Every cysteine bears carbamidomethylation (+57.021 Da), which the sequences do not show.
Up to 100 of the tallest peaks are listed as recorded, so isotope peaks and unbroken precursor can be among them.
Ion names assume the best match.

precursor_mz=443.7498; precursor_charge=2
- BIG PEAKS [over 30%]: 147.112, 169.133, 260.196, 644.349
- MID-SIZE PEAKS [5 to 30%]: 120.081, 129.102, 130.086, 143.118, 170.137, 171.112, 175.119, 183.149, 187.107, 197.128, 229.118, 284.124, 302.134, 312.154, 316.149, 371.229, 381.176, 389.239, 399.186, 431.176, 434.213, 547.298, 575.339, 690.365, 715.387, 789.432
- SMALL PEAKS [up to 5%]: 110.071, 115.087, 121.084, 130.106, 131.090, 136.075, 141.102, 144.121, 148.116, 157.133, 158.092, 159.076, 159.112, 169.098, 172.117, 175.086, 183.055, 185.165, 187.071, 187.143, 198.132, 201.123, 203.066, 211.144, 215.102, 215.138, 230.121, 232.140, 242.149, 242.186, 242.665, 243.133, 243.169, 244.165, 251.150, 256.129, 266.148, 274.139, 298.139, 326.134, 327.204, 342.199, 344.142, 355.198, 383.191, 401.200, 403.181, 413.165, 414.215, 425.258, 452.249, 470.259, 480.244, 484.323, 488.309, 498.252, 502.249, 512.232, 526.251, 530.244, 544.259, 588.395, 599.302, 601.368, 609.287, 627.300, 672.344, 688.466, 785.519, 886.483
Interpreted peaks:
147.112 → y1 +K
260.196 → y2 +I
389.239 → y3 +E
488.309 → y4 +V
575.339 → y5 +S
690.365 → y6 +D
789.432 → y7 +V
197.128 → b2 +PV
312.154 → b3 +D
399.186 → b4 +S
498.252 → b5 +V
627.300 → b6 +E
129.102 → y1-H2O
130.086 → y1-NH3
242.186 → y2-H2O
371.229 → y3-H2O
381.176 → b4-H2O
480.244 → b5-H2O
609.287 → b6-H2O
169.133 → a2
470.259 → a5
599.302 → a6
886.483 → parent
159.112 → int. SV-CO
169.098 → int. SV-H2O
187.107 → int. SV
201.123 → int. VE-CO
203.066 → int. DS
215.102 → int. VD
215.138 → int. EI-CO
229.118 → int. VE
243.133 → int. EI
284.124 → int. VDS-H2O
298.139 → int. SVE-H2O
302.134 → int. VDS
316.149 → int. SVE
342.199 → int. VEI
401.200 → int. VDSV
431.176 → int. DSVE
130.106 → y1-H2O isotope
131.090 → y1-NH3 isotope
148.116 → y1 isotope
170.137 → a2 isotope
198.132 → b2 isotope
230.121 → int. VE isotope
Possible peptides:
1) PVDSVEIK - 99%
PTMs: none
Matched intensity: 71%
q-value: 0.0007
Neutral mass: 885.485 Da
Specificity: one end was not made by the enzyme
Order taken from the database: none

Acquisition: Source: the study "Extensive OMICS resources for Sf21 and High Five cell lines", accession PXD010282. Organisms in this study: Spodoptera frugiperda and Trichoplusia ni. Experimental condition: strain: Sf21; material: cells; extract: tryptic peptides, high pH reversed-phase prefractionated; method: MaxQuant Andromeda peak list, HCD FTMS. Protease used: trypsin. Note that fragments of known charge are reported as if singly charged.